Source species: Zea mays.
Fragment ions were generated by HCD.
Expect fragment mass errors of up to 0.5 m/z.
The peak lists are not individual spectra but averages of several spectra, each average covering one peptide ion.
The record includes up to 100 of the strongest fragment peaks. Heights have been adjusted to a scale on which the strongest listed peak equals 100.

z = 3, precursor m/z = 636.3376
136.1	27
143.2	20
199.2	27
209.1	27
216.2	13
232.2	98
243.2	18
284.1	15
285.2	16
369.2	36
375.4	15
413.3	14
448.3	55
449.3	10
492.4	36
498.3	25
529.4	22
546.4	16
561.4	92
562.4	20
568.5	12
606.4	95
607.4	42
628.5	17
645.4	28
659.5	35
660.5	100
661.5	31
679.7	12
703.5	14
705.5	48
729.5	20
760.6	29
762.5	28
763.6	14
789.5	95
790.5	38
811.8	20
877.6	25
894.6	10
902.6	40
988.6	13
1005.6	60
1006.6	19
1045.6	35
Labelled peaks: {"b2": 209.1, "y2": 232.2, "y4": 448.3, "y4+i": 449.3, "b5": 492.4, "y5": 561.4, "y5+i": 562.4, "b6": 606.4, "b6+i": 607.4, "y6": 660.5, "y6+i": 661.5, "b7": 705.5, "b8": 762.5, "b8+i": 763.6, "y7": 789.5, "y7+i": 790.5, "b9": 877.6, "y8": 902.6, "b10-NH3": 988.6, "b10": 1005.6, "b10+i": 1006.6}
Best match: HAIVANVGDQLEVITN(deam)GR [firm]
Modifications: deamidation on N16; Molecular formula: C81H135N25O28; Calculated mass: 1905.9908 Da